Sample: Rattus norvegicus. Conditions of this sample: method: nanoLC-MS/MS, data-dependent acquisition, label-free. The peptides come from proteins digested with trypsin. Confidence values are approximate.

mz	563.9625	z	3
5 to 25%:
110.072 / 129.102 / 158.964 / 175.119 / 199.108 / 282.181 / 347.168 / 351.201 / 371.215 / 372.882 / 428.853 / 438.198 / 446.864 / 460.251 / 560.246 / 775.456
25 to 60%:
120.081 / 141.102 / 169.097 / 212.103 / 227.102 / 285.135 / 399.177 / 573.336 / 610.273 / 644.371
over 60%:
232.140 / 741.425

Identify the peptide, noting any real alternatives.
FHNPNPEIPALLDGR
Confidence in the match: 99%
Not ruled out: -

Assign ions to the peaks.
H immonium: 110.07
F immonium: 120.08
internal PA-CO: 141.10
internal PA: 169.10
y1: 175.12
internal PE-CO: 199.11
internal NP: 212.10
internal PE: 227.10
y2: 232.14
internal IPA: 282.18
b2: 285.14
y3: 347.17
y7++: 371.22
b3: 399.18
internal PNPE: 438.20
y4: 460.25
y5: 573.34
b5: 610.27
y6: 644.37
y7: 741.43